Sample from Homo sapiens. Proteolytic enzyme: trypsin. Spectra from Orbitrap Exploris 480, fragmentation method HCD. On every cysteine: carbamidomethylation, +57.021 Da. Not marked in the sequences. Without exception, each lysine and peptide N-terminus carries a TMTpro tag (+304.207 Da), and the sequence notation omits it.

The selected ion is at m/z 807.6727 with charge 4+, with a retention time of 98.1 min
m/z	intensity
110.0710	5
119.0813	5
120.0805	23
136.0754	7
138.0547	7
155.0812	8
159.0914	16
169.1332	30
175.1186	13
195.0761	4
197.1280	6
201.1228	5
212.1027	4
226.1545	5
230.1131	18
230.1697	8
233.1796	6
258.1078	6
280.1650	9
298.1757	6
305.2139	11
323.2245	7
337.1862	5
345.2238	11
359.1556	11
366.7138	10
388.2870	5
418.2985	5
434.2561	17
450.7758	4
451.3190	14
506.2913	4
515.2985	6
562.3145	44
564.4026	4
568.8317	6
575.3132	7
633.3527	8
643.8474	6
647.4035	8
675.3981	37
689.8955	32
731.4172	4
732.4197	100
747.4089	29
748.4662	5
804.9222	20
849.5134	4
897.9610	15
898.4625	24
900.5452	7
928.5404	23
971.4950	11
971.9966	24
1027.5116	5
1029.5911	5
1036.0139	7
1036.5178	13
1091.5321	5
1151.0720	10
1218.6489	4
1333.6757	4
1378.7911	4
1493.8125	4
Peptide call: EQLGPVTQEFWDN(+0.98)LEKETEGLR - 99%
Chemical formula: C131[13C]14H225N31[15N]4O47
Calculated monoisotopic mass: 3226.6643 Da
Cleavages seen: 17 of 21
Protein match: Apolipoprotein A-I (APOA1, P02647)
Location: 86-107
Species: Homo sapiens
Neutral mass: 3226.662 Da
Order taken from the database: P5-V6, K16-E17, T18-E19, G20-L21
Ion assignments: 120.0805 = Imm-F | 155.0812 = internal-GP | 159.0914 = Imm-W | 169.1332 = internal-PV-CO | 175.1186 = y1 | 197.1280 = internal-PV | 201.1228 = internal-VT | 212.1027 = internal-TQ-H2O | 230.1131 = internal-TQ | 258.1078 = internal-QE | 280.1650 = internal-PVT-H2O | 298.1757 = internal-PVT | 305.2139 = intact tag | 345.2238 = y3 | 359.1556 = internal-TQE | 434.2561 = b1 | 562.3145 = b2 | 568.8317 = y7++ | 575.3132 = y5 | 633.3527 = y8++ | 647.4035 = a3 | 675.3981 = b3 | 689.8955 = y9++ | 732.4197 = b4 | 747.4089 = y10++ | 804.9222 = y11++ | 897.9610 = y12++ | 898.4625 = y12++ isotope | 900.5452 = a6 | 928.5404 = b6 | 971.4950 = y13++ | 971.9966 = y13++ isotope | 1027.5116 = y14-NH3++ | 1029.5911 = b7 | 1036.0139 = y14++ | 1036.5178 = y14++ isotope | 1091.5321 = y15-NH3++ | 1333.6757 = y20++ | 1378.7911 = y9 | 1493.8125 = y10